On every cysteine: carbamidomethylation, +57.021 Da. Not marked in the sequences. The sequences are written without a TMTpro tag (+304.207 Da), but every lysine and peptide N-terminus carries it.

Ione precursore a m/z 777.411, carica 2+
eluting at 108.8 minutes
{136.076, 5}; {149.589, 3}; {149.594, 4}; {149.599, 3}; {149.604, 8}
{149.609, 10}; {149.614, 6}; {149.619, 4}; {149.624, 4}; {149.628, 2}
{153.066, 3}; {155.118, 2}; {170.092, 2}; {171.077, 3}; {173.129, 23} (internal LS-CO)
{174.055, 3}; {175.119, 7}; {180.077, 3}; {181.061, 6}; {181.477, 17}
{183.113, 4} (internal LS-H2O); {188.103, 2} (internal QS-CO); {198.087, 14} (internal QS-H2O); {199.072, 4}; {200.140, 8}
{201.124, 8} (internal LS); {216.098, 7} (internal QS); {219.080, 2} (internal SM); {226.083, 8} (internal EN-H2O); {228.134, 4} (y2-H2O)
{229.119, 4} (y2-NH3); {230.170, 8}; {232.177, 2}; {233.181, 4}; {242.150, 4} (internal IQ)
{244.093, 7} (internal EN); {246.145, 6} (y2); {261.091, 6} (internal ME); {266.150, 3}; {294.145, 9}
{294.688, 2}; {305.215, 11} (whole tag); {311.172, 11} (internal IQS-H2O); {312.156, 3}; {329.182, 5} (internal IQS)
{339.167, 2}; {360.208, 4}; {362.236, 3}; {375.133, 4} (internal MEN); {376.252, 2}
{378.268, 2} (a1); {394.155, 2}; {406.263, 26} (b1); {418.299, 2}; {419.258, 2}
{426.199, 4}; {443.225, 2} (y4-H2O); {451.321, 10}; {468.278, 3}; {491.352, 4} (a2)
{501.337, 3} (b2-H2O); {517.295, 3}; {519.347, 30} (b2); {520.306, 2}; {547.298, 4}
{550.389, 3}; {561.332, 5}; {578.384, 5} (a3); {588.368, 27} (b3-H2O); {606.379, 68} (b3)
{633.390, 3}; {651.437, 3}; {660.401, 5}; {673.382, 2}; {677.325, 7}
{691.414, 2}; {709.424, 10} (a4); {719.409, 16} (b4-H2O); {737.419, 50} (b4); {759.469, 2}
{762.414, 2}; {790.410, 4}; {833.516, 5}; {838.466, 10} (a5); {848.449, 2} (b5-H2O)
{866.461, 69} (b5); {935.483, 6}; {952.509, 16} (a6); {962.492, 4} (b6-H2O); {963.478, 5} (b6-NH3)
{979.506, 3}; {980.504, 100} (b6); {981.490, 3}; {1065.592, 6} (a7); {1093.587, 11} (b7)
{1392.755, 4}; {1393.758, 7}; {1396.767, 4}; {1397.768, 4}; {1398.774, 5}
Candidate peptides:
1) TLSMENIQSLN (confidence 99%)
PTMs: only the fixed ones; Share of listed intensity explained: 70%; Bonds covered: 8 of 10; Measured neutral mass: 1552.807 Da; Order taken from the database: Q8-S9, L10-N11

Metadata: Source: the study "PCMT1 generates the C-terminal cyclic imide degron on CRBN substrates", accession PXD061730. Species listed for the study: Homo sapiens and Mus musculus. Experimental condition: run type: fraction series; material: hippocampus; tmt channels: wild type and Crbn knockout mice (4 each); fraction: 7. Cleaved with trypsin. The spectra come from Orbitrap Eclipse, and fragmentation was by HCD.